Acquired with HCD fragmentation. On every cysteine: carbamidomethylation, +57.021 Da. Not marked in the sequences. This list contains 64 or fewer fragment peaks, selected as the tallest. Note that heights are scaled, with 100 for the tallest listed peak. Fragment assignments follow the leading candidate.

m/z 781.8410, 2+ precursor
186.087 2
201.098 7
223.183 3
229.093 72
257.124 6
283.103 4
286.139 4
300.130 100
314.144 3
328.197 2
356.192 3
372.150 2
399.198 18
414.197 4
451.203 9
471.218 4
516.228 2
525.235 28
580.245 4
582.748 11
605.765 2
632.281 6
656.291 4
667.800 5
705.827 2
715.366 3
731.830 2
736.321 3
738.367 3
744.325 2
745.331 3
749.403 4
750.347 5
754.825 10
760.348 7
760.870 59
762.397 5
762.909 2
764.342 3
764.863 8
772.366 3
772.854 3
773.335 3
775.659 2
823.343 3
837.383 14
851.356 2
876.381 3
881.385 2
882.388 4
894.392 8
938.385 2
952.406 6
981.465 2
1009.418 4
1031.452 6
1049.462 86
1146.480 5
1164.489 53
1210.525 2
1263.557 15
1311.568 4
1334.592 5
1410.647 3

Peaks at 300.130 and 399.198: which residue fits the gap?
Observed difference: 99.068. Matching residue: valine (V). Residue mass: 99.068.

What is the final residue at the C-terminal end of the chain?
Histidine [H].

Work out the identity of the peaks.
[(314.144, "y3"), (451.203, "y4"), (580.245, "y5"), (750.347, "y7"), (837.383, "y8"), (952.406, "y9"), (1049.462, "y10"), (525.235, "y10++"), (1164.489, "y11"), (582.748, "y11++"), (1263.557, "y12"), (632.281, "y12++"), (1334.592, "y13"), (667.800, "y13++"), (731.830, "y15++"), (229.093, "b3"), (300.130, "b4"), (399.198, "b5"), (1031.452, "y10-H2O"), (516.228, "y10-H2O++"), (1146.480, "y11-H2O"), (201.098, "a3"), (773.335, "precursor-NH3++"), (286.139, "AVD internal")]

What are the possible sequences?
(carb)-GGAAVDPDSGLEHSAH
Confidence: firm, 99%

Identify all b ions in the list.
b3, b4 and b5.